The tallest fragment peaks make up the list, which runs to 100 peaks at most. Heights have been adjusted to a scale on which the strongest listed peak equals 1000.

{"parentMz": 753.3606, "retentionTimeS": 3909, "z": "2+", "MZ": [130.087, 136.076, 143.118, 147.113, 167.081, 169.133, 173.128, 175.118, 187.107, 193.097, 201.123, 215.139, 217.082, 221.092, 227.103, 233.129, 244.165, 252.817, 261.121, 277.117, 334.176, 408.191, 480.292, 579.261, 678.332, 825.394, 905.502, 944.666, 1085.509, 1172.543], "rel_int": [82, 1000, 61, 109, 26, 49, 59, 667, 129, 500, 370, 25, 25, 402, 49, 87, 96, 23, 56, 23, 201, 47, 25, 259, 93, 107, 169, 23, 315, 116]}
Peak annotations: 147.113 [y1]; 579.261 [y5]; 678.332 [y6]; 825.394 [y7]; 1085.509 [y9]; 1172.543 [y10]; 221.092 [b2]; 334.176 [b3]; 130.087 [y1-17]; 193.097 [a2]; 173.128 [internal IS-28]; 201.123 [internal IS]; 217.082 [internal TN(deam)]; 233.129 [internal PY-28]; 261.121 [internal PY]; 408.191 [internal PYF]; 136.076 [immonium Y]
Best match: GYISPYFVTN(deam)TDK
Certainty: 0.90
Bonds covered: 7 of 12
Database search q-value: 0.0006
Order taken from the database: G1-Y2, P5-Y6, T9-D12

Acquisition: The proteins had been digested by trypsin. These spectra were measured on Q Exactive.